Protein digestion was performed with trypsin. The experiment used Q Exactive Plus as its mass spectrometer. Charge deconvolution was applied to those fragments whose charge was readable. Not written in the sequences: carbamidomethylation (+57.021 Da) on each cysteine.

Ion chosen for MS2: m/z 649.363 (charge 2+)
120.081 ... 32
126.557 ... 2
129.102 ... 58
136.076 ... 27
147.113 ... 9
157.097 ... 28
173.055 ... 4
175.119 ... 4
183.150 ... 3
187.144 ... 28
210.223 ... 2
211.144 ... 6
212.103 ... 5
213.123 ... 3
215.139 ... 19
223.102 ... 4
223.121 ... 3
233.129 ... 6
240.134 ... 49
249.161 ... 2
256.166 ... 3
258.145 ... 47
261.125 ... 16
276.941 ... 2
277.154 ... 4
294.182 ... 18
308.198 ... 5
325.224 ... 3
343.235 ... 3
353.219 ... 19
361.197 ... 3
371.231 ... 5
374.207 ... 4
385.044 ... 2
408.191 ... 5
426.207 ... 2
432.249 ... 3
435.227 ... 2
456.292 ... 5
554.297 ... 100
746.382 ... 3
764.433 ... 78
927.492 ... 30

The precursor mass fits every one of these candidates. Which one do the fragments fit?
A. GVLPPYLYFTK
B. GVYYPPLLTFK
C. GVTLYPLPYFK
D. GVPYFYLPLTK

Best fit: C
Matched b and y ions per candidate: 2 for A, 3 for B, 8 for C and 2 for D.

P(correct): 99%
Peak assignments: Imm-F 120.08 | a2 129.10 | Imm-Y 136.08 | y1 147.11 | b2 157.10 | internal PL-CO 183.15 | internal TL-CO 187.14 | internal PL 211.14 | internal TL 215.14 | internal YP-CO 233.13 | b3-H2O 240.13 | b3 258.15 | internal YP 261.13 | y2-NH3 277.15 | y2 294.18 | internal PLP 308.20 | a4 343.24 | b4-H2O 353.22 | b4 371.23 | y6-NH3 2+ 374.21 | internal PYF 408.19 | y4 554.30 | y6 764.43 | y7 927.49